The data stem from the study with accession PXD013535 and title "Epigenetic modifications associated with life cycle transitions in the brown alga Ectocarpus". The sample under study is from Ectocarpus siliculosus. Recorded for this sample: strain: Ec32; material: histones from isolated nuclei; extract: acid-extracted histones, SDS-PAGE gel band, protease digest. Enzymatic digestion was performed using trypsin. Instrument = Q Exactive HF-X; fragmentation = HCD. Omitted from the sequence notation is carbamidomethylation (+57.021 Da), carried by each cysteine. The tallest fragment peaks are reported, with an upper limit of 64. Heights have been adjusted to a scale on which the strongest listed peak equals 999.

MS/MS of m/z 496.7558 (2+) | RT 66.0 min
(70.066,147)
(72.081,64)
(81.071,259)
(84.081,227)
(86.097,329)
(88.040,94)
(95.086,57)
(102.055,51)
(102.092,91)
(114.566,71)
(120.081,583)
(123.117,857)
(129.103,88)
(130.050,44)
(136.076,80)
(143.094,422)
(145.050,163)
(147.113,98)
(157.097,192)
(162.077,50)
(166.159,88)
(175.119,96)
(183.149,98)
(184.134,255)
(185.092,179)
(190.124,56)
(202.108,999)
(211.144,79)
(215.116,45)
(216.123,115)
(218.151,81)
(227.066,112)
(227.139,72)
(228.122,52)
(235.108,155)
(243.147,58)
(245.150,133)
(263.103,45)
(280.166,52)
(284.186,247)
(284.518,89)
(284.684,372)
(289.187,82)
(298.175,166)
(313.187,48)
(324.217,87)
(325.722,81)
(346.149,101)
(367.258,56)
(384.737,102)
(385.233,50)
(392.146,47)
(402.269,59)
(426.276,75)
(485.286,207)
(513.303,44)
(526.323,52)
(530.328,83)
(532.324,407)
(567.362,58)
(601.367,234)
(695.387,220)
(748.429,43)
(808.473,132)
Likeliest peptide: [Acetyl]-SDFAQLAAK (99%)
PTMs: acetylation on the N-terminus | Chemical formula: C44H69N11O15 | Share of listed intensity explained: 23% | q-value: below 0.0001 | Source protein: RanBD1 domain-containing protein (Esi_0268_0007, D7FU74) | Location: 2-10 | Taxon: Ectocarpus siliculosus | Precursor neutral mass: 991.497 Da
Fragment assignments: 120.081 = imm(F), 86.097 = imm(L/I), 601.367 = y6, 84.081 = imm(K-NH3), 227.066 = b2-H2O, 147.113 = y1, 88.040 = imm(D), 129.103 = y1-H2O, 530.328 = y5, 289.187 = y3, 218.151 = y2, 402.269 = y4, 102.055 = a1, 392.146 = b3, 513.303 = y5-NH3, 130.050 = b1, 748.429 = y7